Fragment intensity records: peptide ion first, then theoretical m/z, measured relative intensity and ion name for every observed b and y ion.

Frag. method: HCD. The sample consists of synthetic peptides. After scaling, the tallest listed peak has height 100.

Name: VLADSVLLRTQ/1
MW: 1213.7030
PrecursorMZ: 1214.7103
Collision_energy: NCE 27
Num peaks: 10
404.225 2 y(3)
486.256 2 b(5)
585.324 3 b(6)
630.393 1 y(5)
698.408 5 b(7)
811.492 3 b(8)
816.494 100 y(7)
931.521 2 y(8)
967.594 12 b(9)
1068.641 15 b(10)

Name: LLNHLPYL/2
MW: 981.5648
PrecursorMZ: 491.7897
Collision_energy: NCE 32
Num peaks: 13
132.102 58 y(1)
227.175 5 b(2)
295.165 27 y(2)
341.218 3 b(3)
344.711 13 b(6)++
392.218 14 y(3)
478.277 55 b(4)
505.302 6 y(4)
591.361 100 b(5)
688.414 16 b(6)
756.404 7 y(6)
851.477 21 b(7)
869.488 4 y(7)

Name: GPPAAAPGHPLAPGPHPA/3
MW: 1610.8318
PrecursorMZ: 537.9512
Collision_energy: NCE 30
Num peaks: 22
155.081 36 b(2)
187.108 18 y(2)
252.134 8 b(3)
323.171 5 b(4)
394.208 5 b(5)
428.737 4 y(9)++
465.246 3 b(6)
478.241 1 y(5)
497.267 3 y(10)++
519.280 7 b(12)++
574.304 32 y(12)++
575.294 20 y(6)
609.823 12 y(13)++
645.341 14 y(14)++
646.331 10 y(7)
680.860 18 y(15)++
729.386 100 y(16)++
759.415 2 y(8)
856.468 25 y(9)
993.526 1 y(10)
1147.601 16 y(12)
1218.638 1 y(13)

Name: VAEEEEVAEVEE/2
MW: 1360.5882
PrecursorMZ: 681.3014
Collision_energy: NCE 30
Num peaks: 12
148.060 100 y(1)
171.113 15 b(2)
277.103 54 y(2)
300.155 31 b(3)
376.171 21 y(3)
429.198 33 b(4)
558.241 23 b(5)
576.251 8 y(5)
687.283 65 b(6)
786.352 48 b(7)
857.389 40 b(8)
986.431 56 b(9)

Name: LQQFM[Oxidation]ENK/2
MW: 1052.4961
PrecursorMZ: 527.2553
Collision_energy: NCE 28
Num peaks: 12
147.113 17 y(1)
242.150 68 b(2)
261.156 11 y(2)
370.208 14 b(3)
390.198 7 y(3)
406.684 3 y(6)++
470.713 10 y(7)++
537.234 13 y(4)
684.302 40 y(5)
793.355 2 b(6)
812.361 100 y(6)
940.419 11 y(7)

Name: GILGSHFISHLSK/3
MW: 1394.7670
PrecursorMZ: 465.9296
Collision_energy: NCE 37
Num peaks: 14
147.113 30 y(1)
171.113 51 b(2)
234.145 100 y(2)
347.229 32 y(3)
484.288 19 y(4)
484.769 31 y(8)++
528.285 7 y(9)++
556.796 25 y(10)++
571.320 37 y(5)
613.338 17 y(11)++
684.404 38 y(6)
831.472 47 y(7)
968.531 3 y(8)
1112.585 3 y(10)

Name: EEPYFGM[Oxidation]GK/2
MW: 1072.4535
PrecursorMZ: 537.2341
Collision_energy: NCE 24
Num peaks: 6
204.134 1 y(2)
259.092 9 b(2)
408.191 100 y(4)
555.260 13 y(5)
718.323 5 y(6)
815.376 26 y(7)

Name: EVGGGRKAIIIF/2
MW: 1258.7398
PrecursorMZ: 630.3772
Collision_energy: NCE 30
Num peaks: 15
166.086 41 y(1)
229.118 49 b(2)
279.170 84 y(2)
378.212 6 b(8)++
392.254 6 y(3)
434.754 16 b(9)++
491.296 65 b(10)++
516.322 19 y(10)++
547.838 57 b(11)++
565.856 20 y(11)++
684.379 6 b(7)
755.416 10 b(8)
868.500 56 b(9)
981.584 100 b(10)
1031.636 38 y(10)

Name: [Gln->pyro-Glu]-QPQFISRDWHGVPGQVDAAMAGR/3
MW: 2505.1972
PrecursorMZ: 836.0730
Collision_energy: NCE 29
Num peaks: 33
175.119 6 y(1)
232.140 2 y(2)
303.178 2 y(3)
337.151 12 b(3)
434.218 3 y(4)
484.219 6 b(4)
505.255 4 y(5)
536.764 34 y(11)++
576.292 17 y(6)
586.298 2 y(12)++
597.303 3 b(5)
639.804 35 b(10)++
668.315 95 b(11)++
683.338 5 y(14)++
684.335 2 b(6)
691.319 14 y(7)
717.849 39 b(12)++
776.378 5 y(15)++
790.388 12 y(8)
794.886 2 b(14)++
858.916 4 b(15)++
908.450 4 b(16)++
918.446 4 y(9)
955.463 28 b(8)
975.468 12 y(10)
1012.000 2 y(19)++
1072.520 100 y(11)
1141.542 18 b(9)
1171.589 4 y(12)
1228.610 13 y(13)
1278.601 2 b(10)
1335.623 3 b(11)
1434.691 14 b(12)